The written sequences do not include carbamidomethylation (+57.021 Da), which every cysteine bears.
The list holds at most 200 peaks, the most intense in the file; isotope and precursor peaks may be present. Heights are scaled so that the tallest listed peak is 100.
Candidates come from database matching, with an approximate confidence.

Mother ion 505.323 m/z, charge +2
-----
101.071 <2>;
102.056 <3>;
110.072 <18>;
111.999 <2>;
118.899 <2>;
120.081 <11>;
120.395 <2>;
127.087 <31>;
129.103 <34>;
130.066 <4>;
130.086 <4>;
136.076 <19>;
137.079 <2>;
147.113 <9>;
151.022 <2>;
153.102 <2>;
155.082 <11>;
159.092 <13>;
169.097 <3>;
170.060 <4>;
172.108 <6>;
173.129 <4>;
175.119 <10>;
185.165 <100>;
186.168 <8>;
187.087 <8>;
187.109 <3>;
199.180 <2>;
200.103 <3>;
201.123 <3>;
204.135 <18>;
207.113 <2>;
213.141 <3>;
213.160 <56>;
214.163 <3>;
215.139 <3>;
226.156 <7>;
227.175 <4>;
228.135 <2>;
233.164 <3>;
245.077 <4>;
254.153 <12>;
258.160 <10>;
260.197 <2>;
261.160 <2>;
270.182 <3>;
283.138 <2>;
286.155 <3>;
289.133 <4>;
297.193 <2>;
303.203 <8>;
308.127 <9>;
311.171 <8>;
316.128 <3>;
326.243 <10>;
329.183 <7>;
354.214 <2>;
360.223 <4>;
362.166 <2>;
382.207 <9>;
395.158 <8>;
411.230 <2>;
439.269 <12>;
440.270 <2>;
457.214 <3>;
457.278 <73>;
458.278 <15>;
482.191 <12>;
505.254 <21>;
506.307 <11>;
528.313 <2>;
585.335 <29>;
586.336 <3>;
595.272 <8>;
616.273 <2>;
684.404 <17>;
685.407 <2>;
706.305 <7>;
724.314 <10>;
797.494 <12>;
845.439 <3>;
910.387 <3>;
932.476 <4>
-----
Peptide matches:
1. VILVGAPGVGK	99%
PTMs: none
Theoretical neutral mass: 1008.6332 Da
Share of listed intensity explained: 60%
Backbone bonds with an ion: 9 of 10
Source protein: GTP:AMP phosphotransferase, mitochondrial (ADK2, Q7SGV3)
Residues: 9-19
Stretches of unproven order: V1-I2
Ion assignments: 127.087 PG-CO internal, 129.103 y1-H2O, 130.086 y1-NH3, 147.113 y1, 155.082 PG internal, 169.097 AP internal, 185.165 a2, 186.168 a2 M+1, 187.109 y2-NH3, 199.180 IL-CO internal, 204.135 y2, 213.160 b2, 214.163 b2 M+1, 227.175 IL internal, 228.135 VGA internal, 270.182 LVG internal, 283.138 GAPG internal, 303.203 y3, 311.171 PGVG internal, 326.243 b3, 360.223 y4, 457.278 y5, 458.278 y5 M+1, 528.313 y6, 585.335 y7, 586.336 y7 M+1, 684.404 y8, 685.407 y8 M+1, 797.494 y9

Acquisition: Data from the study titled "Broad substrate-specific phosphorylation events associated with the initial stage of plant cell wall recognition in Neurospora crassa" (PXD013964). In terms of species, the sample is from Neurospora crassa. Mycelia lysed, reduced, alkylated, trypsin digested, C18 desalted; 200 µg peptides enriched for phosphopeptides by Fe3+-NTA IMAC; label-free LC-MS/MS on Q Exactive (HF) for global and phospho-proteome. Conditions of this sample: strain: FGSC 2489; genotype: wild type; medium: Vogel's salts, pre-grown on 2% sucrose; treatment: D-galacturonic acid + L-rhamnose; dose: 1 mM each; time: 2 minute. Cleavage enzyme: trypsin.